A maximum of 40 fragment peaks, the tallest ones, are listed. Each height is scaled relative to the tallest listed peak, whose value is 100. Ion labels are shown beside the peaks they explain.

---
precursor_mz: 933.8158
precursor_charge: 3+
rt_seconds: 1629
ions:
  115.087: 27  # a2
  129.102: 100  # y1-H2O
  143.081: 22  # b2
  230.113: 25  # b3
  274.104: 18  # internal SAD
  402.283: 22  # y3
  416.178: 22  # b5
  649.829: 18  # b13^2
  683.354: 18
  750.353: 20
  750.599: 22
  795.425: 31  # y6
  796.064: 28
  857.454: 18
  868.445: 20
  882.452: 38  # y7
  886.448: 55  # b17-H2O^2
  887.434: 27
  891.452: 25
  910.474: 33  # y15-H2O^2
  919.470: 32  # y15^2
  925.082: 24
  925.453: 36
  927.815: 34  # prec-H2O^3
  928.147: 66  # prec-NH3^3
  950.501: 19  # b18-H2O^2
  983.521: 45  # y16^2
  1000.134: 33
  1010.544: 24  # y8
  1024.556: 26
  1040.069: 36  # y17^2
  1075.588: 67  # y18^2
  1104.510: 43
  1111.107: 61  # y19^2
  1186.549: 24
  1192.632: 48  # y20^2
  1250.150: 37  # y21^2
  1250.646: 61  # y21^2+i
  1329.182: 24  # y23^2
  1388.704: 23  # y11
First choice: AASADYAALKQAHISQYKSMFDRVK
Certainty: very high
Other candidates: n/a
Modifications: none; Calculated mass: 2798.4174 Da; Mass error: +2.9 ppm; Intensity explained: 73%; Bonds covered: 15 of 24; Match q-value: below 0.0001; Species: Akkermansia muciniphila; Observed mass: 2798.426 Da; Residues the ladder does not order: Q11-H13, S15-Y17, M20-D22, R23-K25

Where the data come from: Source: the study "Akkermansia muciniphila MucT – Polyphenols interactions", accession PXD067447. The analysed material came from Akkermansia muciniphila ATCC BAA-835. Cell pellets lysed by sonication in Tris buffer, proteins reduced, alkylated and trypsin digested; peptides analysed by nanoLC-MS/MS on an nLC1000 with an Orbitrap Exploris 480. Experimental condition: strain: MucT (ATCC BAA-835); material: cells; medium: basal medium; treatment: vehicle control; time: 21 h. Digestion enzyme: trypsin. MS2 spectra: HCD, acquired on Orbitrap Exploris 480.